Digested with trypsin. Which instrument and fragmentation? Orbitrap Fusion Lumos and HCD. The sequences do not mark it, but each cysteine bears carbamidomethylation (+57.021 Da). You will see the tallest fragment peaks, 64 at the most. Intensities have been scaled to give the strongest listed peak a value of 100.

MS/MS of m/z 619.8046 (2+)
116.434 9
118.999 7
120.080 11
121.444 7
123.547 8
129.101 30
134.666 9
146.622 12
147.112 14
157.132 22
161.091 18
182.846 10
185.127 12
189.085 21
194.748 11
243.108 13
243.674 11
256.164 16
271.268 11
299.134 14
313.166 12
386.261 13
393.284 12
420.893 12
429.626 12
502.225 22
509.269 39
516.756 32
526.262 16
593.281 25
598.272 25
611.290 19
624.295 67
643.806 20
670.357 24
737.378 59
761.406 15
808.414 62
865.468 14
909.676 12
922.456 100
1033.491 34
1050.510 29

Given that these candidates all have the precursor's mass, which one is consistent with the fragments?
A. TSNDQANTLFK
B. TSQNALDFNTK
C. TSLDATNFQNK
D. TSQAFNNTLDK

Pick B, TSQNALDFNTK. Ion matches (b and y): 3 for A, 9 for B, 3 for C and 4 for D.

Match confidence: 99%
Labelled peaks: 120.080 = imm(F), 129.101 = y1-H2O, 147.112 = y1, 157.132 = internal-AL-CO, 161.091 = a2, 185.127 = internal-AL, 189.085 = b2, 243.108 = internal-QN, 299.134 = b3-H2O, 502.225 = b5, 509.269 = y4, 516.756 = y9-H2O++, 611.290 = precursor-NH3++, 624.295 = y5, 737.378 = y6, 808.414 = y7, 922.456 = y8, 1033.491 = y9-NH3, 1050.510 = y9